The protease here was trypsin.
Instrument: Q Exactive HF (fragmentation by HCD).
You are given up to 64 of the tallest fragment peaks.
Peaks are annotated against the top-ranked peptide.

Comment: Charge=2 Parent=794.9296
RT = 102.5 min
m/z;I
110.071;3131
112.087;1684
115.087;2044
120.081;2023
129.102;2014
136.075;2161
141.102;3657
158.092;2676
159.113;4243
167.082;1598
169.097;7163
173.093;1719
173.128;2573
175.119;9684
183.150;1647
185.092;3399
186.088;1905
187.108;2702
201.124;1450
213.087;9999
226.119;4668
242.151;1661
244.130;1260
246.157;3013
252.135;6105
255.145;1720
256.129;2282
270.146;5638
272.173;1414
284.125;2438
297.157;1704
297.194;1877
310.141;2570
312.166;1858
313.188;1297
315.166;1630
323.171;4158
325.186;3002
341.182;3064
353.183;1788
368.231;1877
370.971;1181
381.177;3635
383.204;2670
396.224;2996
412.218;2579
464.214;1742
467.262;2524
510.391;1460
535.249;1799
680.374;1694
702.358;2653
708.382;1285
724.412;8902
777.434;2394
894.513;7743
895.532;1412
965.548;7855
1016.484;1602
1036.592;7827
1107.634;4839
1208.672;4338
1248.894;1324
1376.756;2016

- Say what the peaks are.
  175.119 y1, 272.173 y2, 724.412 y8, 894.513 y10, 965.548 y11, 1036.592 y12, 1107.634 y13, 1208.672 y14, 1376.756 y16, 213.087 b2, 310.141 b3, 381.177 b4, 158.092 y1-NH3, 255.145 y2-NH3, 312.166 y3-NH3, 383.204 y4-NH3, 680.374 y16-NH3++, 464.214 b5-H2O, 535.249 b6-H2O, 185.092 a2, 353.183 a4, 141.102 int. PA-CO, 169.097 int. PA, 173.093 int. AT, 226.119 int. PAG, 242.151 int. AAV, 244.130 int. ATA, 252.135 int. PAT-H2O, 270.146 int. PAT, 284.125 int. DPA, 297.157 int. APAG, 313.188 int. AAAV, 315.166 int. ATAA, 325.186 int. PAGV, 341.182 int. PATA, 396.224 int. PAGVA, 412.218 int. PATAA, 112.087 immonium R-NH3

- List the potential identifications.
  PDPATAAAVAPAGVAGPR - confident

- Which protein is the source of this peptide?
  Central apparatus associated protein C1a-86 (CHLRE_02g112100v5, Q45QX3), residues 675 to 692.

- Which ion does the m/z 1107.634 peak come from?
  m/z 1107.634 is identified as y13, representing the last 13 residues (AAAVAPAGVAGPR), charge 1+.

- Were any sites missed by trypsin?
  No.